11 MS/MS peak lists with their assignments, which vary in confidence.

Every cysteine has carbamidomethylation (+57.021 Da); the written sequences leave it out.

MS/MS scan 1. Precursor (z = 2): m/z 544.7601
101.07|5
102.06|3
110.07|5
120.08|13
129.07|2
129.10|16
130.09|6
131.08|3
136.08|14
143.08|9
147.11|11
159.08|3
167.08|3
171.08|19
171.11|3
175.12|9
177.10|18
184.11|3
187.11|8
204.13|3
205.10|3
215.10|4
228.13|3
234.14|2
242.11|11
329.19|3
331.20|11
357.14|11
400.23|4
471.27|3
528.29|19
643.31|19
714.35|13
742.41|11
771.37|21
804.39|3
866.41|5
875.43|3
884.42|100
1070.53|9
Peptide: no confident match

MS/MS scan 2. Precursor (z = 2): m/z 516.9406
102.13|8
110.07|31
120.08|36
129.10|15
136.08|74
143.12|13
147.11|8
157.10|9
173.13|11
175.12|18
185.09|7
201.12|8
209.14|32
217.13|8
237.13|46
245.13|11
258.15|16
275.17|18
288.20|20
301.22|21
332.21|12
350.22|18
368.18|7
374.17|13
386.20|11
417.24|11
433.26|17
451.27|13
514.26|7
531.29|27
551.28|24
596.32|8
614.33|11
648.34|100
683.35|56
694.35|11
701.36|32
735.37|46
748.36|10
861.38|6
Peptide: unassigned

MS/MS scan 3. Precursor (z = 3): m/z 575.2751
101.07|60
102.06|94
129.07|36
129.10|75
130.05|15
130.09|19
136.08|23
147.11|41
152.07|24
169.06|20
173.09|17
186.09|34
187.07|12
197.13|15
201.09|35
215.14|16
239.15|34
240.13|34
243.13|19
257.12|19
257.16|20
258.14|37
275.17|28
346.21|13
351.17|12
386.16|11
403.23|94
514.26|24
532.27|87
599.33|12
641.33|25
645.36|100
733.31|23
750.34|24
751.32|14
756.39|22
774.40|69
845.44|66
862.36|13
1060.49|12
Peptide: not identified

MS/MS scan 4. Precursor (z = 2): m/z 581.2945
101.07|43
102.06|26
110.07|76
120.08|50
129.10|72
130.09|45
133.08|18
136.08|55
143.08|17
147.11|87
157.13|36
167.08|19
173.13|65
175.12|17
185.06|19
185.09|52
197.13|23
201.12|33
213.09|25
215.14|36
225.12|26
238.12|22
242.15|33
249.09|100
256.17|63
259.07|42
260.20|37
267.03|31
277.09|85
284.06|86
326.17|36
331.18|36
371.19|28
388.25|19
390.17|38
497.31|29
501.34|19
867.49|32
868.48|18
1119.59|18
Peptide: no confident match

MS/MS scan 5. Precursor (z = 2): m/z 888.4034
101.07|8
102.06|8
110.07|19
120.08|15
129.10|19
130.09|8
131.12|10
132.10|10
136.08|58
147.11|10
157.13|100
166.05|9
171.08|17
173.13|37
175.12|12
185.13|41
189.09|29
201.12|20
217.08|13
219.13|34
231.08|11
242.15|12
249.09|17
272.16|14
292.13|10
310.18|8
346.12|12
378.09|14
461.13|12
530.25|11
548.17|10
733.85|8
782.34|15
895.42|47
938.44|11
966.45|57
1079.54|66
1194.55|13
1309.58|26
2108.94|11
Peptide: none found

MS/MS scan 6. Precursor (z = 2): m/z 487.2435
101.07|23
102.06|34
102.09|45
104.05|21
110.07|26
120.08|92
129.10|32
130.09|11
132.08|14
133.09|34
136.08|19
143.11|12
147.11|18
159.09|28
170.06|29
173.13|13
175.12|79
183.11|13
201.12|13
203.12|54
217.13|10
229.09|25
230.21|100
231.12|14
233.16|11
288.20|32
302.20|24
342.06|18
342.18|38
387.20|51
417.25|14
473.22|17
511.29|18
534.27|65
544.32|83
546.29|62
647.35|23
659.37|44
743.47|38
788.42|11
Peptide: not identified

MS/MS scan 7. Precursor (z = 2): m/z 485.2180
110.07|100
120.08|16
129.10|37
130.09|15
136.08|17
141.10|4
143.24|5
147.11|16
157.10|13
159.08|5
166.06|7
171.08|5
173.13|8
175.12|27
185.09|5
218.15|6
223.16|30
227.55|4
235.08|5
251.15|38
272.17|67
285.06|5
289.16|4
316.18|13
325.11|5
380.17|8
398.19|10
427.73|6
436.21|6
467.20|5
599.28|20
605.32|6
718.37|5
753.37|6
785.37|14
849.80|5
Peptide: unidentified

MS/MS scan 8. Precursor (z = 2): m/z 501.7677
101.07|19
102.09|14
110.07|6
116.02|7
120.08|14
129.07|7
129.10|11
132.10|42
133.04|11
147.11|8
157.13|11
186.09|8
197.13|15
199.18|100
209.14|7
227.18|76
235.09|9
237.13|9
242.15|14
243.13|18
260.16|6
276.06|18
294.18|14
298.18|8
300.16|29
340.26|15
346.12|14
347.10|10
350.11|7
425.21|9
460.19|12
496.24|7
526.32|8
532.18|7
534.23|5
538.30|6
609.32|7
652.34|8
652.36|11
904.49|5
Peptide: IIIADCGQL
Confidence: 85%
Mods: only the fixed ones; Formula: C43H75N11O14S; Cleavages seen: 5 of 8; Taxon: Danio rerio
Interpreted peaks: 199.18 a2 | 227.18 b2 | 132.10 y1 | 300.16 y3-NH3 | 101.07 immonium Q | 276.06 int DC | 243.13 y2-NH3 | 340.26 b3 | 242.15 y2-H2O | 346.12 int CGQ | 460.19 y4-NH3 | 133.04 immonium C(cam) | 347.10 int ADC | 186.09 int GQ | 526.32 b5 | 260.16 y2

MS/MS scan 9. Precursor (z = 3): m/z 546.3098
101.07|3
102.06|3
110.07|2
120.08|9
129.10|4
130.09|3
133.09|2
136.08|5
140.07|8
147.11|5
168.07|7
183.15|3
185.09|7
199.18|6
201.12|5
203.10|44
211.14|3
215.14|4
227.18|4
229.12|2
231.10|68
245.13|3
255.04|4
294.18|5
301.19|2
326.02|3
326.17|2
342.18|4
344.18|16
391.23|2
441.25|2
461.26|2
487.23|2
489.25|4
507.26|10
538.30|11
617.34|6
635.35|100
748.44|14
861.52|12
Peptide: unassigned

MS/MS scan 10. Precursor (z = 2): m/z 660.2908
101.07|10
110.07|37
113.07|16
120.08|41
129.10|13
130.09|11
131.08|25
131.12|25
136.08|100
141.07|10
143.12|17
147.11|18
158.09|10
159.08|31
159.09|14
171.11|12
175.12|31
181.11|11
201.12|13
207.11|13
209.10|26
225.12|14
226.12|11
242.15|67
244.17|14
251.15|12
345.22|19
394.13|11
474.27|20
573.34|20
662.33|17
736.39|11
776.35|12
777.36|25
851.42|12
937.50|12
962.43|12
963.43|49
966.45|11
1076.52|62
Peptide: not identified

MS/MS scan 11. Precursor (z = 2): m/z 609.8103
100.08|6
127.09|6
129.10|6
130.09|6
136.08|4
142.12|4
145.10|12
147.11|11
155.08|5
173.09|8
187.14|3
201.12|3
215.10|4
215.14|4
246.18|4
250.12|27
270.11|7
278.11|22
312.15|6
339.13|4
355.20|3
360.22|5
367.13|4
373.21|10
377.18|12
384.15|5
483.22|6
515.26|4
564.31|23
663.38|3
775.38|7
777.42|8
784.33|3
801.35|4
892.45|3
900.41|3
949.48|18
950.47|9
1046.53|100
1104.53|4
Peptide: none found

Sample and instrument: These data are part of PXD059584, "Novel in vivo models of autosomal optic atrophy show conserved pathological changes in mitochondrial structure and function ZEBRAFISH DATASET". Material from Danio rerio was analysed. Digest: trypsin. Instrument used: Q Exactive. Processing: isotope clusters collapsed and converted to charge 1; other peaks left as measured.